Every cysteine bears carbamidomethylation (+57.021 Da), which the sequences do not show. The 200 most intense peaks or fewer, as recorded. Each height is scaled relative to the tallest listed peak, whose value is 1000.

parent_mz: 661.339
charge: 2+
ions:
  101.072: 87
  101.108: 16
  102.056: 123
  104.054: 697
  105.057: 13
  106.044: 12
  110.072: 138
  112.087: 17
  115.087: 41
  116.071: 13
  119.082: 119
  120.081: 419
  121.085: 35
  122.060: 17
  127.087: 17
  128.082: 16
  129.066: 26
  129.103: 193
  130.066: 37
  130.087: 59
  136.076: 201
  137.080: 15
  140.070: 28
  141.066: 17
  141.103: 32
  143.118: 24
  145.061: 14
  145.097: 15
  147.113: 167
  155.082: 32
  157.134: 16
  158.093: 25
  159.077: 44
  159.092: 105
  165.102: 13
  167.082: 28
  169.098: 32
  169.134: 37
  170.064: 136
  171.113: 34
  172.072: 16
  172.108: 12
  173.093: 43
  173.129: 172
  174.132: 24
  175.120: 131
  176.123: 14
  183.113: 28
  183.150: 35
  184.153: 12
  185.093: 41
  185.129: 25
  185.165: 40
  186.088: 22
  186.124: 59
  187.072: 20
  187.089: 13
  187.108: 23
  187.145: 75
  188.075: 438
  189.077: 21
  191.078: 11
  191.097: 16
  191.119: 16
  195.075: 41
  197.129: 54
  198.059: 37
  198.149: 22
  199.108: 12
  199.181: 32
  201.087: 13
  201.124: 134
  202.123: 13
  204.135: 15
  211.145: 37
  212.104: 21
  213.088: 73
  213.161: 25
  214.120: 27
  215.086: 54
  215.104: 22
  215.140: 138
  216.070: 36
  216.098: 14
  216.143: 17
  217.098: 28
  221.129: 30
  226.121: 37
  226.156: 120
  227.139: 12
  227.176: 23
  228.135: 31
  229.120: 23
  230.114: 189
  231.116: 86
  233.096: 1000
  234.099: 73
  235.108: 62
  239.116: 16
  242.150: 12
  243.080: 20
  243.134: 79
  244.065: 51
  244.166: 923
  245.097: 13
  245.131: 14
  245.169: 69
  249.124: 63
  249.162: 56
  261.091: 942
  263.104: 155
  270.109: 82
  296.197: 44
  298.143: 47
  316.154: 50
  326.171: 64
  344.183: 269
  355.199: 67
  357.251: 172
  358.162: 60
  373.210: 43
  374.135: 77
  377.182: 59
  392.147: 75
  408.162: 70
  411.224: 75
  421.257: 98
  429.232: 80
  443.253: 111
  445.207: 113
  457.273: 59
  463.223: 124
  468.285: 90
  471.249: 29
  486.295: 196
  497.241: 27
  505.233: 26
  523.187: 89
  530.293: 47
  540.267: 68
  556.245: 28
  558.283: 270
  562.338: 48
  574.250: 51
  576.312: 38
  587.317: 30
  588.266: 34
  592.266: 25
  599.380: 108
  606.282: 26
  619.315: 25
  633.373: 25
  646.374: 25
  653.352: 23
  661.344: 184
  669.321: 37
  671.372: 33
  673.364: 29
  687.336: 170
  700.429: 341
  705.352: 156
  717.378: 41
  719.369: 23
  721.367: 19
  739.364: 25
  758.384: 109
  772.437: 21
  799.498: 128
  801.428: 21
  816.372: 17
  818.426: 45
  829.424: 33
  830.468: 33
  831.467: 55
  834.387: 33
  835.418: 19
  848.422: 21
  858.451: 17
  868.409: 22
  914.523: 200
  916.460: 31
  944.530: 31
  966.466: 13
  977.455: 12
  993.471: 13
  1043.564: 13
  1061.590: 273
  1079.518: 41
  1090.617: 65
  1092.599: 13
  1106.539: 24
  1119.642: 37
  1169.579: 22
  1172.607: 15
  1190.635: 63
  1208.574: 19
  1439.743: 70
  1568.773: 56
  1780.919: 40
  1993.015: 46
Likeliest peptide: MEFDVTIEIPK (confident)
Modified residues: none
Monoisotopic mass: 1320.6635 Da
Explained intensity: 57%
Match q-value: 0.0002
Species: Streptomyces rimosus
Observed mass: 1320.663 Da
Fragment annotation: y_1 = 147.113, y_2 = 244.166, y_3 = 357.251, y_4 = 486.295, y_5 = 599.380, y_6 = 700.429, y_7 = 799.498, y_8 = 914.523, y_9 = 1061.590, y_10 = 1190.635, b_2 = 261.091, b_3 = 408.162, b_4 = 523.187, y_1-H2O = 129.103, y_1-NH3 = 130.087, y_2-H2O = 226.156, y_2-NH3 = 227.139, y_4-H2O = 468.285, b_2-H2O = 243.080, a_2 = 233.096, prec(2+) = 661.344, internal VT-CO = 173.129, internal VT-H2O = 183.113, internal IP-CO = 183.150, internal DV-CO = 187.108, internal TI-CO = 187.145, internal TI-H2O = 197.129, internal VT = 201.124, internal IP = 211.145, internal DV = 215.104, internal TI = 215.140, internal FD-CO = 235.108, internal IE = 243.134, internal FD = 263.104, internal DVT-H2O = 298.143, internal DVT = 316.154, internal TIE-H2O = 326.171, internal TIE = 344.183, internal EFD-H2O = 374.135, internal EFD = 392.147, internal VTIE = 443.253, internal FDVT = 463.223, Imm-K = 101.108, Imm-E = 102.056, Imm-M = 104.054, Imm-F = 120.081, Imm-M+i = 105.057, Imm-F+i = 121.085, internal VT-CO+i = 174.132, internal IP-CO+i = 184.153, internal TI+i = 216.143, a_2+i = 234.099, y_2+i = 245.169

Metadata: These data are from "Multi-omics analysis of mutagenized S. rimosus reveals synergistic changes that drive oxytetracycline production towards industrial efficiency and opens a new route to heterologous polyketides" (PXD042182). Sampled organism(s): Streptomyces rimosus subsp. rimosus. Sample details: material: cells. Cleavage enzyme: trypsin. The mass spectrometer used for acquisition was Q Exactive HF. Note that fragments of known charge are reported as if singly charged.